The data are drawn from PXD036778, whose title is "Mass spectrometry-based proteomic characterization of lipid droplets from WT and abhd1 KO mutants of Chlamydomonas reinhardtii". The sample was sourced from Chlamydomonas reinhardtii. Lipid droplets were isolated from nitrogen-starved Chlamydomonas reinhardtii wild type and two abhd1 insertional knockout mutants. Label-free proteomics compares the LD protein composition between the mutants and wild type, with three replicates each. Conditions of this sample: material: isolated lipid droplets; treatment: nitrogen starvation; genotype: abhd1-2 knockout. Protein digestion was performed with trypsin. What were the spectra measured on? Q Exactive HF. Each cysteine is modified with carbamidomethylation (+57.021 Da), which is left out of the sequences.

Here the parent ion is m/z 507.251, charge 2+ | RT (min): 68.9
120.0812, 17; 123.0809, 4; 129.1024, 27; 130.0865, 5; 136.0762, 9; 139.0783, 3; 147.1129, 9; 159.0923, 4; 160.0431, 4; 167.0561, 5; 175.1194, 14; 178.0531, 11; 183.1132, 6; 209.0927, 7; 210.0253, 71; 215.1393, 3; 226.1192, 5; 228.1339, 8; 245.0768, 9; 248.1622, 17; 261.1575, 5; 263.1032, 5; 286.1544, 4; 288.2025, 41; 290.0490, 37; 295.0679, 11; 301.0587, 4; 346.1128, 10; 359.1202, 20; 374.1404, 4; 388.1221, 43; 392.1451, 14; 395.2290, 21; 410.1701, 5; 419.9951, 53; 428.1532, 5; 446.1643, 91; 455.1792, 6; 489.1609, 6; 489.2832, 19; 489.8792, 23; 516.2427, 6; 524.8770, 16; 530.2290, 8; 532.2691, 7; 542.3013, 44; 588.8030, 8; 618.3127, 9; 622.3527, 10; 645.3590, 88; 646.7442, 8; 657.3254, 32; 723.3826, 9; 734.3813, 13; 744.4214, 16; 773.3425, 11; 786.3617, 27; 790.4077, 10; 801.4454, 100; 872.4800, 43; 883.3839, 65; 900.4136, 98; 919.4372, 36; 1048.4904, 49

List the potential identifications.
INEDFFTK (0.99)

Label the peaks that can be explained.
y1 at 147.1129, y2 at 248.1622, y3 at 395.2290, y4 at 542.3013, y5 at 657.3254, y6 at 786.3617, y7 at 900.4136, b2 at 228.1339, y1-H2O at 129.1024, y1-NH3 at 130.0865, y7-NH3 at 883.3839, b4-NH3 at 455.1792, internal NED at 359.1202, internal EDF at 392.1451, internal DFF at 410.1701, imm(F) at 120.0812
Apparently also in the isolation window: AAAGVLEDLR, 2+, precursor 507.78. Ions: y1 at 175.1194, y2 at 288.2025, y4 at 532.2691, y5 at 645.3590, y6 at 744.4214, y7 at 801.4454, y8 at 872.4800